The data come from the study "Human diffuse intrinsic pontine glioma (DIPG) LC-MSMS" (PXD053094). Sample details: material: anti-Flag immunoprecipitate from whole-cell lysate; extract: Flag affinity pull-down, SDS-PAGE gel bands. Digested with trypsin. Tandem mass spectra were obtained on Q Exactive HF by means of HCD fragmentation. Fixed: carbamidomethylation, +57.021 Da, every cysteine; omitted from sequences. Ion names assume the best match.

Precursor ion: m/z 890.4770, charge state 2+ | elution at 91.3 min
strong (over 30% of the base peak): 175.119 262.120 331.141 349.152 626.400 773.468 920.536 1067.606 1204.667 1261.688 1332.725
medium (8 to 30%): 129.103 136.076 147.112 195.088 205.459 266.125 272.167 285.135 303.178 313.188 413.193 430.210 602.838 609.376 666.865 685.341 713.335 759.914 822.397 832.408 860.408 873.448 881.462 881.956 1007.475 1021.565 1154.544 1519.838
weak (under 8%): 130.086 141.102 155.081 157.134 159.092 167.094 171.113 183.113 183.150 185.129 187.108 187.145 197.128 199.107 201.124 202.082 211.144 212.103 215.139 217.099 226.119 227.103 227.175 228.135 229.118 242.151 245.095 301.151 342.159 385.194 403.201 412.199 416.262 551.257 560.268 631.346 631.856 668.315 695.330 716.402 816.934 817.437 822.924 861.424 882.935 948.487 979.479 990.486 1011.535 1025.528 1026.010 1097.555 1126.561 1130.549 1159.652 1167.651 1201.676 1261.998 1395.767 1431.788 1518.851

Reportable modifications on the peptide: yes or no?
No, there is none to report.

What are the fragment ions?
  167.094 internal GH-CO
  171.113 internal VA
  175.119 y1
  183.150 internal PL-CO
  187.108 internal SV
  195.088 internal GH
  202.082 internal NS
  211.144 internal PL
  227.175 internal LL
  228.135 internal VAG
  242.151 internal LQ
  245.095 b2-NH3
  262.120 b2
  266.125 internal AGH
  285.135 internal HF
  301.151 internal NSV
  303.178 y2
  331.141 b3-H2O
  342.159 internal GHF
  349.152 b3
  413.193 internal AGHF
  416.262 y3
  430.210 b4-H2O
  602.838 y9^2
  609.376 y5-NH3
  626.400 y5
  631.346 y10^2
  666.865 y11^2
  685.341 a7
  695.330 b7-H2O
  713.335 b7
  716.402 y12^2
  759.914 y13^2
  773.468 y6
  816.934 y14^2
  817.437 y14^2 isotope
  832.408 a8
  860.408 b8
  881.462 prec-H2O^2
  881.956 prec-NH3^2
  920.536 y7
  979.479 a9
  1007.475 b9
  1067.606 y8
  1154.544 b10
  1204.667 y9
  1261.688 y10
  1332.725 y11
  1431.788 y12

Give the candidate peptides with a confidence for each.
{"FNSVAGHFFFPLLQR": 0.99}

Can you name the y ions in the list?
y1, y2, y3, y5, y6, y7, y8, y9, y10, y11, y12, y13 and y14.

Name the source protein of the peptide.
Telomere length regulation protein TEL2 homolog (TELO2, Q9Y4R8), residues 692 to 706.

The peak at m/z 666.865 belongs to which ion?
m/z 666.865 is y11^2: the last 11 residues (AGHFFFPLLQR), charge 2+.